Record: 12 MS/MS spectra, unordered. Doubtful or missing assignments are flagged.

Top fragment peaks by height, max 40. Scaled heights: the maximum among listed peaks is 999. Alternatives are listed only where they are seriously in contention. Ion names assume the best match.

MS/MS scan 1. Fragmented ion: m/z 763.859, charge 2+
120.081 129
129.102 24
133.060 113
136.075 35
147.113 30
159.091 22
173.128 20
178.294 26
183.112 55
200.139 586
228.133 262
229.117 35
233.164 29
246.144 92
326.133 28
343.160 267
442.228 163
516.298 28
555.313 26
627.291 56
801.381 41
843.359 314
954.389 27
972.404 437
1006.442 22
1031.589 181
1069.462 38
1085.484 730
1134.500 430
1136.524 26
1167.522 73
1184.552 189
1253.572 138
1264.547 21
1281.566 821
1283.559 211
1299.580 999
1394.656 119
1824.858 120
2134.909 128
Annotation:
ion	m/z
y1	147.113
y9	1085.484
y10	1184.552
b4	343.160
b5	442.228
b12	1283.559
y1-H2O	129.102
y10-NH3	1167.522
imm. Y	136.075
Candidate peptides:
1) AAAEVNQEYGLDPK plus a sodium ion in place of a proton (+21.982 Da), site not determined	40%

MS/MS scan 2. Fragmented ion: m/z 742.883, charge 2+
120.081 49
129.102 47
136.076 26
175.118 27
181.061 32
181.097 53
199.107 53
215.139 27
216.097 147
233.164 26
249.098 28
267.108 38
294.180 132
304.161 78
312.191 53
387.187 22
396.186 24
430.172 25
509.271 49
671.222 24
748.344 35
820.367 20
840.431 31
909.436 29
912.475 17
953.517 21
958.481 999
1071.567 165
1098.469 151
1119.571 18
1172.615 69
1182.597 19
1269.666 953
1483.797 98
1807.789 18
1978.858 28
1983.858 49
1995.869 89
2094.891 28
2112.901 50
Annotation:
ion	m/z
y1	175.118
y2	304.161
y6	748.344
y8	958.481
y9	1071.567
y10	1172.615
y11	1269.666
b2	216.097
b4-H2O	396.186
b5-H2O	509.271
int PT-H2O	181.097
int PT	199.107
int TL	215.139
int PTL-H2O	294.180
int PTL	312.191
Candidate peptides:
1) SQPTLPIS(+27.99)TIDER	50%
2) SQPTLPIST(+27.99)IDER	35%

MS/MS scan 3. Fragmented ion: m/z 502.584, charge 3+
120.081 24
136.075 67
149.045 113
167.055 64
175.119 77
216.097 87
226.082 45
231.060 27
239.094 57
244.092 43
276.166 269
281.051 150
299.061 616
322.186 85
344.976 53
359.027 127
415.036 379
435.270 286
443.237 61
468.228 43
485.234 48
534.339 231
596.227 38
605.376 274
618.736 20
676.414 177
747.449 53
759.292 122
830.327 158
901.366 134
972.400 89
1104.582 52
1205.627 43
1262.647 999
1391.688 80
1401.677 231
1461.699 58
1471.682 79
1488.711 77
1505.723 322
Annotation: no assignments
Candidate peptides: unknown

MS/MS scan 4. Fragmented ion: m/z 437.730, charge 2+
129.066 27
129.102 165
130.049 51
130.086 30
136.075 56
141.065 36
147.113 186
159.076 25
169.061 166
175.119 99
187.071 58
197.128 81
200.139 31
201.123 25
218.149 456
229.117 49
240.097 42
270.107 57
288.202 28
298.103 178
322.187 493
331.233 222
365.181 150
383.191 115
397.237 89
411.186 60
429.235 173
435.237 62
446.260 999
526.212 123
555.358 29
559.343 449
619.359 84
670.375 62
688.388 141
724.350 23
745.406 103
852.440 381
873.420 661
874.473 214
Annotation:
ion	m/z
y1	147.113
y2	218.149
y3	331.233
y4	446.260
y5	559.343
y6	688.388
y7	745.406
b2	187.071
y1-H2O	129.102
y1-NH3	130.086
y2-H2O	200.139
y2-NH3	201.123
y4-NH3	429.235
y6-H2O	670.375
b2-H2O	169.061
b3-H2O	298.103
b4-H2O	411.186
b5-H2O	526.212
a2	159.076
int ID	229.117
Candidate peptides:
1) EGEIDLAK	99%

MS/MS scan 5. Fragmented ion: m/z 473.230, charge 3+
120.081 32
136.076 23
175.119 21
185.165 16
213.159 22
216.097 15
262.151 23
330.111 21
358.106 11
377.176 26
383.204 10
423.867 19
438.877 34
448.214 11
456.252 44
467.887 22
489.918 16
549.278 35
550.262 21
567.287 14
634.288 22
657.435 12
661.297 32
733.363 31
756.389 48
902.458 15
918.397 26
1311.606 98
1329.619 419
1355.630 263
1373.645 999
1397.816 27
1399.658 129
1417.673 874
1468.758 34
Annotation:
ion	m/z
y1	175.119
y2	262.151
y4	448.214
b5	567.287
y4-NH3++	216.097
b5-H2O	549.278
b5-NH3	550.262
Candidate peptides:
1) EPPSRATETGESR with an M+1 precursor	80%

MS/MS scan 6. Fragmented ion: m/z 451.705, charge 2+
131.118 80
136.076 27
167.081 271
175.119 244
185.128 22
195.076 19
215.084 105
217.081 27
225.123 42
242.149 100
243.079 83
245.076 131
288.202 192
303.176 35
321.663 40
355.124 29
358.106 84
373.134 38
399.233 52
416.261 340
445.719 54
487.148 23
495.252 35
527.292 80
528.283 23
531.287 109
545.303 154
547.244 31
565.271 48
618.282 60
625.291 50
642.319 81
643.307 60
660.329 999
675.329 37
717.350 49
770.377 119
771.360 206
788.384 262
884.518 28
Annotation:
ion	m/z
y1	175.119
y2	288.202
y3	416.261
y4	545.303
y5	660.329
b2	243.079
b3	358.106
b4	487.148
y3-NH3	399.233
y4-H2O	527.292
y5-H2O	642.319
y5-NH3	643.307
y5-H2O++	321.663
a2	215.084
int DE-CO	217.081
int QI	242.149
int DE	245.076
int DEQ-H2O	355.124
int DEQ	373.134
Candidate peptides:
1) E(-18.01)MDEQIR	55%
2) EMD(-18.01)EQIR	30%

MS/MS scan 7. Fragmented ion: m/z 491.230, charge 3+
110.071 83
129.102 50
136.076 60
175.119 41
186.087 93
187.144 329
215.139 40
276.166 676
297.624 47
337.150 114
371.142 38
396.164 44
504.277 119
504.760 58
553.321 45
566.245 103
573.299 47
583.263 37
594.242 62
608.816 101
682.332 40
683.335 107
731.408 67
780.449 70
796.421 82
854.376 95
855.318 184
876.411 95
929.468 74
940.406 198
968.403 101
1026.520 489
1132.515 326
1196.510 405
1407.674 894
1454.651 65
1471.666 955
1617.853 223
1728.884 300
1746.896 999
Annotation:
ion	m/z
y1	175.119
y2	276.166
y4	504.277
y6	731.408
b4	594.242
b4++	297.624
b5++	371.142
b6	855.318
b7	968.403
b9	1196.510
b9-CH4SO	1132.515
a4	566.245
a7	940.406
p	1471.666
imm. H	110.071
Candidate peptides:
1) HDFH(+57.02)M(+15.99)NILDTR	30%
2) H(+57.02)DFHM(+15.99)NILDTR	25%
3) (+57.02)-HDFHM(+15.99)NILDTR	5%
4) HD(+57.02)FHM(+15.99)NILDTR	5%

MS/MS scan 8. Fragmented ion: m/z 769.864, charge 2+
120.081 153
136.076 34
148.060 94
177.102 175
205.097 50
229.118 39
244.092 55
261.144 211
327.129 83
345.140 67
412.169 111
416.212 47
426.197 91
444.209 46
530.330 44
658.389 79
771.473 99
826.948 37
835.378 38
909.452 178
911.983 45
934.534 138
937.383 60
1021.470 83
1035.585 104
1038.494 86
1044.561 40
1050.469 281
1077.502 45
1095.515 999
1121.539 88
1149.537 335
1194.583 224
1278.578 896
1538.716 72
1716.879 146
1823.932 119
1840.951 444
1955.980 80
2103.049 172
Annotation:
ion	m/z
y1	148.060
y2	261.144
y8	909.452
y9	1038.494
y10	1095.515
y11	1194.583
b3	244.092
b4	345.140
b5	444.209
b10	937.383
b11	1050.469
b12	1149.537
b13	1278.578
y10-H2O	1077.502
b4-H2O	327.129
b5-H2O	426.197
a5	416.212
a12	1121.539
p	1538.716
int VE	229.118
Candidate peptides:
1) AGDTVGEGDLLVELE with a sodium ion in place of a proton (+21.982 Da); the site is not settled	90%

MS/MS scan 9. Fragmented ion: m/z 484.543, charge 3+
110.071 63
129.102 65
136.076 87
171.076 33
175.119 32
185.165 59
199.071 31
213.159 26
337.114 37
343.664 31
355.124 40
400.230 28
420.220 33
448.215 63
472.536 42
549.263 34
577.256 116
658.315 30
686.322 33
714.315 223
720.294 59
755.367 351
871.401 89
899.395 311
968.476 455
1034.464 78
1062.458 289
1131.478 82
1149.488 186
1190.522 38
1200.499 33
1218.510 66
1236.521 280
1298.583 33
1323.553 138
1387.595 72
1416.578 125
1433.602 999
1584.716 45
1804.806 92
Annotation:
ion	m/z
y1	175.119
y4	448.215
y5	577.256
y6	714.315
y8	899.395
y9	1062.458
y10	1149.488
y11	1236.521
y12	1323.553
y10-H2O	1131.478
y11-H2O	1218.510
b2-NH3	199.071
b7-H2O	720.294
imm. H	110.071
imm. Y	136.076
Candidate peptides:
1) QSSSYGQHES(+27.99)ASR	40%
2) QSSSYGQHESAS(+27.99)R	40%
3) QSSS(+27.99)YGQHESASR	10%

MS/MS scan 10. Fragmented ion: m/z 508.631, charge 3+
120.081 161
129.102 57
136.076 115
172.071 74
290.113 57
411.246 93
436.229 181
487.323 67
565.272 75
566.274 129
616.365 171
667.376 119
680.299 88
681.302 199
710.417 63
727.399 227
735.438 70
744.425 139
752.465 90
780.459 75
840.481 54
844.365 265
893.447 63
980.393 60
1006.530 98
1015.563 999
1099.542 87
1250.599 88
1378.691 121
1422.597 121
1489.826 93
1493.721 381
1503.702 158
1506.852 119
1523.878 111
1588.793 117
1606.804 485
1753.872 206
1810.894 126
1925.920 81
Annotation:
ion	m/z
y4	487.323
y5	616.365
y6	744.425
b2++	129.102
b6	667.376
b7	780.459
y6-NH3	727.399
y7-NH3	840.481
a7	752.465
p	1523.878
Candidate peptides:
1) KKVEAQ(-17.03)LQELQVK	30%

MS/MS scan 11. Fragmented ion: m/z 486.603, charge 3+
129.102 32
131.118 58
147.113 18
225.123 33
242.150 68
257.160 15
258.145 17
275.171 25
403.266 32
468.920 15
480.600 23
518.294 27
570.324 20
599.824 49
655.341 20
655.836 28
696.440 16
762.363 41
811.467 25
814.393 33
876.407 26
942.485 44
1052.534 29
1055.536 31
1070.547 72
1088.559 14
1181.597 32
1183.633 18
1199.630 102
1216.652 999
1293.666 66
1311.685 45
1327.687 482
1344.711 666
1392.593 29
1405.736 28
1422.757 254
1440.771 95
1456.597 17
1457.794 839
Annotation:
ion	m/z
y1	147.113
y2	275.171
y3	403.266
y4	518.294
y6	762.363
y7	876.407
y10	1216.652
y11	1344.711
b2	242.150
b6	696.440
b7	811.467
b9	1055.536
b10	1183.633
b11	1311.685
y1-H2O	129.102
y2-H2O	257.160
y2-NH3	258.145
y10-NH3	1199.630
y10-H2O++	599.824
y11-NH3	1327.687
b2-NH3	225.123
p-H2O+++	480.600
p	1457.794
Candidate peptides:
1) LQGK(+42.05)INDEDKQK	85%

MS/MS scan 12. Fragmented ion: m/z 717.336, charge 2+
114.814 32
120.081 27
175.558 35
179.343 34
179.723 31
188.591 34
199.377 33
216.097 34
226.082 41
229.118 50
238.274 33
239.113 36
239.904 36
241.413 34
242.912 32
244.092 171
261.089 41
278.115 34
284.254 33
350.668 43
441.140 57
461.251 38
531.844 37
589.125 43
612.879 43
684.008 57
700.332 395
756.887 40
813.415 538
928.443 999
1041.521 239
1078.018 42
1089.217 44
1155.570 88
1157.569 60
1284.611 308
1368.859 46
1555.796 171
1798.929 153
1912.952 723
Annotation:
ion	m/z
b6	700.332
b7	813.415
b8	928.443
b9	1041.521
b10	1155.570
b11	1284.611
y2-H2O	261.089
int NE-CO	216.097
int D(-18.01)Q	226.082
int LD	229.118
int NE	244.092
Candidate peptides:
1) M(+15.99)LD(-18.01)QTLLDLNEM	65%
2) M(+15.99)LDQT(-18.01)LLDLNEM	20%

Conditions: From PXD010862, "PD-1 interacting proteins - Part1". Organism(s): Mus musculus. The study identifies proteins interacting with the coinhibitory receptor PD-1 in primary mouse CD4+ effector T cells by affinity purification of endogenously Twin-Strep-tagged PD-1 followed by mass spectrometry. Cells from PD-1-OST knock-in mice and from wild-type control mice were left unstimulated or treated with pervanadate for 2, 5 or 15 min, in three independent biological replicates. Protease used: trypsin. Data acquired on Orbitrap Fusion Lumos. Where isotope peaks gave a fragment's charge, it was converted to its singly charged m/z.